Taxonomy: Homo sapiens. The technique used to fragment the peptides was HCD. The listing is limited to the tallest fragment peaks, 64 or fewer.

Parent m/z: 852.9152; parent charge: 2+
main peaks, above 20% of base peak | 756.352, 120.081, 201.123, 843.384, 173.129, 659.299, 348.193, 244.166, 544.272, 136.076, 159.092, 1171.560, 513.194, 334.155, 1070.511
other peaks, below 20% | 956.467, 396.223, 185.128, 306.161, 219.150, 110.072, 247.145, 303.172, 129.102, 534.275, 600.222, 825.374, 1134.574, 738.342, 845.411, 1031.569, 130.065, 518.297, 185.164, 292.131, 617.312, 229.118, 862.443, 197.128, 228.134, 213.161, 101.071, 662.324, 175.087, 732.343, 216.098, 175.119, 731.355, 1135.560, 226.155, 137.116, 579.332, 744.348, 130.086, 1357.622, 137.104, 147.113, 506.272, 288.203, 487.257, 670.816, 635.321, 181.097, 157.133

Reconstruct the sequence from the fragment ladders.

The precursor sits at m/z 852.9152 with charge 2+, so the neutral mass is 1703.816 Da.

Series: y; read from: C-terminus; start: water plus a proton (19.018):
y1 147.113: +128.095 = K
y2 244.166: +97.053 = P
y? 544.272: +300.106 = perhaps H + Y, or N + W (order unknown)
y? 659.299: +115.027 = a mass that would fit D
y? 756.352: +97.053 = P
y? 843.384: +87.032 = S
y? 956.467: +113.083 = L/I
y? 1070.511: +114.044 = N
y? 1171.560: +101.049 = T
The whole peptide (MH+) lies 533.26 above the last y ion, matching an unread stretch

b series from the N-terminal end, starting value H+ (1.007):
b2 201.123: +200.116 = perhaps L/I + S, or T + V (order unknown)
b3 348.193: +147.070 = F
b4 534.275: +186.082 = W
b5 635.321: +101.046 = T
b7 862.443: +227.122 = perhaps A + R, or L/I + N, or Q + V (order unknown)

Sequence with mass gaps: [200.116]FWTNLSP[115.027][300.106]PK. L = Leu or Ile.

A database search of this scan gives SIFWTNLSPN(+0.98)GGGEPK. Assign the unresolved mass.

200.116 = SI (calculated 200.116)
115.027 = N(+0.98) (calculated 115.027)
300.106 = GGGE (calculated 300.107)
Total: 1703.816 Da calculated, 1703.816 Da from the precursor.

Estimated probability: 0.99
Matched peaks: [(756.352, "y8"), (120.081, "immonium F"), (201.123, "b2"), (843.384, "y9"), (173.129, "a2"), (659.299, "y7"), (348.193, "b3"), (244.166, "y2"), (544.272, "y6"), (159.092, "immonium W"), (1171.560, "y12"), (513.194, "internal PN(+0.98)GGGE"), (334.155, "internal FW"), (1070.511, "y11"), (956.467, "y10"), (306.161, "internal FW-CO"), (129.102, "y1-H2O"), (534.275, "b4"), (825.374, "y9-H2O"), (738.342, "y8-H2O"), (617.312, "b5-H2O"), (862.443, "b7"), (228.134, "internal NL"), (216.098, "internal TN"), (731.355, "b6-H2O"), (226.155, "y2-H2O"), (744.348, "y14-NH3²⁺"), (130.086, "y1-NH3"), (147.113, "y1"), (670.816, "y13-NH3²⁺"), (635.321, "b5")]